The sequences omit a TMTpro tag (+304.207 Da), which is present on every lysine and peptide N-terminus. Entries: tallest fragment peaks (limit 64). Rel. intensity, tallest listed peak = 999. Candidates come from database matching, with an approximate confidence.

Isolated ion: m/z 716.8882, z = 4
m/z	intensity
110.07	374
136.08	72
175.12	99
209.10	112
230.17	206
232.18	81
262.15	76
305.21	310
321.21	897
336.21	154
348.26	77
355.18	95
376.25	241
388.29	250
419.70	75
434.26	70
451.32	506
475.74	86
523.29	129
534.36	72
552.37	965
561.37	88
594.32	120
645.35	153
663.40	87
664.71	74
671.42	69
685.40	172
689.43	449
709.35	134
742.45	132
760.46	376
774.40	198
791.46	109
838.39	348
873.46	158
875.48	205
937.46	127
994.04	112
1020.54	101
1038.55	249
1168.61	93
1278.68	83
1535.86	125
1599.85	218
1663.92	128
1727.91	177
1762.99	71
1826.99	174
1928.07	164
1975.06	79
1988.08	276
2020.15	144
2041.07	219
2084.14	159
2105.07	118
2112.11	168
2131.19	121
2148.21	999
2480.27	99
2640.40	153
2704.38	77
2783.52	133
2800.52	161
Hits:
1. AM[+15.9949]ADEVTEKQVYDAHTK (confident, 99%)
Elemental formula: C106[13C]21H205N25[15N]6O40S; Calculated monoisotopic mass: 2863.5207 Da; Error: +1.0 ppm; Explained intensity: 60%; Backbone bonds with an ion: 14 of 16; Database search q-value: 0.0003; From protein: Caveolin-1 (Cav1, P49817); Taxon: Mus musculus
Peaks accounted for:
- 552.37: y2
- 451.32: y1
- 689.43: y3
- 760.46: y4
- 110.07: imm. H
- 838.39: b5
- 305.21: cleaved tag
- 1038.55: y6
- 376.25: b1
- 2041.07: b13-64
- 1599.85: b9
- 875.48: y5
- 774.40: b5-64
- 1727.91: b10
- 2112.11: b14-64
- 1928.07: y11
- 873.46: b6-64
- 336.21: y3-18^2+
- 645.35: b4-64
- 709.35: b4
- 742.45: y4-18
- 523.29: b2
- 1663.92: b10-64
- 937.46: b6
- 1535.86: b9-64
- 594.32: b3
- 2105.07: b13
- 209.10: int(AH)
- 791.46: int(TEKQ)
- 1020.54: y6-18
- 561.37: int(KQ)
- 663.40: int(TEK)
- 348.26: a1
- 534.36: y2-18
- 136.08: imm. Y
- 1762.99: b11-64
- 671.42: y3-18

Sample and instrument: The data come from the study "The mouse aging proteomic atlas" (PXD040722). Organism of origin: Mus musculus. Conditions of this sample: strain: C57BL/6J; genotype: wild type; mixed in run: ages 6, 15, 24 and 30 months. The proteins were cleaved with trypsin. These spectra were measured on Orbitrap Fusion Lumos.